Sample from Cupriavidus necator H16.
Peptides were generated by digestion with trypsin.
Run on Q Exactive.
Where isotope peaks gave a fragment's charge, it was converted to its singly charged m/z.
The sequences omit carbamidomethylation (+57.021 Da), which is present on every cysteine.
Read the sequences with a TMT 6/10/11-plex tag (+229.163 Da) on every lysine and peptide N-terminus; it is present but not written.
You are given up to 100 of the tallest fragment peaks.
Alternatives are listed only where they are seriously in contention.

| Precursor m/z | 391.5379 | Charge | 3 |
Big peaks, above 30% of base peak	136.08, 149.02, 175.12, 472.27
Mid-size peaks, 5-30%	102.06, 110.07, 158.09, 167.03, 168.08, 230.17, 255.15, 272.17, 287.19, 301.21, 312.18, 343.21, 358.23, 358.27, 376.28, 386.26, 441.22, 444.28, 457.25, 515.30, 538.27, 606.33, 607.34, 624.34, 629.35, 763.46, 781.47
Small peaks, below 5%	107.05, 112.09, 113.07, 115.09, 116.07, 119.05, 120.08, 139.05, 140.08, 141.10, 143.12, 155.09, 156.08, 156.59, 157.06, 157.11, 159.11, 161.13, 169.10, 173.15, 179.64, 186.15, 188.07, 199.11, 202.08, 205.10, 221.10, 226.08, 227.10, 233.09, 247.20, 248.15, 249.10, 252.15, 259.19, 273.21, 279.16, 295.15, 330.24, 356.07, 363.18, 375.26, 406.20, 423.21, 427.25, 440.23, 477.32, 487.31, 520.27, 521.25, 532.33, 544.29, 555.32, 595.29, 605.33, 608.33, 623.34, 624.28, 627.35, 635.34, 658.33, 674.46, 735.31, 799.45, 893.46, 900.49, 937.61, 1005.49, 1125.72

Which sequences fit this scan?
AGNYPEHR (99%)

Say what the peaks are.
102.06 is E immonium, 110.07 is H immonium, 112.09 is R-17 immonium, 136.08 is Y immonium, 156.59 is y(2)(2+), 157.11 is y(1)-18, 158.09 is y(1)-17, 175.12 is y(1), 230.17 is whole tag, 273.21 is a(1), 295.15 is y(2)-17, 301.21 is b(1), 312.18 is y(2), 330.24 is a(2), 358.23 is b(2), 423.21 is y(3)-18, 441.22 is y(3), 444.28 is a(3), 472.27 is b(3), 520.27 is y(4)-18, 521.25 is y(4)-17, 538.27 is y(4), 635.34 is b(4)